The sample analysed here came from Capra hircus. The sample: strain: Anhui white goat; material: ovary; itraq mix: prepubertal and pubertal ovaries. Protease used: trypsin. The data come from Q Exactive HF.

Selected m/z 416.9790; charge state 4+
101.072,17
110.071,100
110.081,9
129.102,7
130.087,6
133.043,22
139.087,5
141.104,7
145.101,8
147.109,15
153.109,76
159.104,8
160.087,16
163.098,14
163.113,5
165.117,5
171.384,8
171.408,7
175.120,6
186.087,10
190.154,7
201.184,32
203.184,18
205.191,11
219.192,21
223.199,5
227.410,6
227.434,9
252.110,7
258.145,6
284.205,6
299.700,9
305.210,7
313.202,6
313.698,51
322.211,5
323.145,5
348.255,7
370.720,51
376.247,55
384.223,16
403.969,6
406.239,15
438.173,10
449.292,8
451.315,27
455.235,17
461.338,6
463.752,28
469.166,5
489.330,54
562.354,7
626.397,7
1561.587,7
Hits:
* (itraq8)-ALHNADC(cam)QK(itraq8) (confidence 0.99)
PTMs: an iTRAQ 8-plex tag on the N-terminus, carbamidomethylation on C7 and an iTRAQ 8-plex tag on K9; Backbone bonds with an ion: 7 of 8; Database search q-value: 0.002
Annotated peaks: y1 451.315, b1 376.247, b2 489.330, b3 2+ 313.698, b4 2+ 370.720, b5 2+ 406.239, b6 2+ 463.752, y2-NH3 562.354, b6-NH3 2+ 455.235, a1 348.255, a2 461.338, NA internal 186.087, HN internal 252.110, HNA internal 323.145, HNAD internal 438.173, Imm-Q 101.072, Imm-H 110.071, Imm-C(cam) 133.043, tag ion 305.210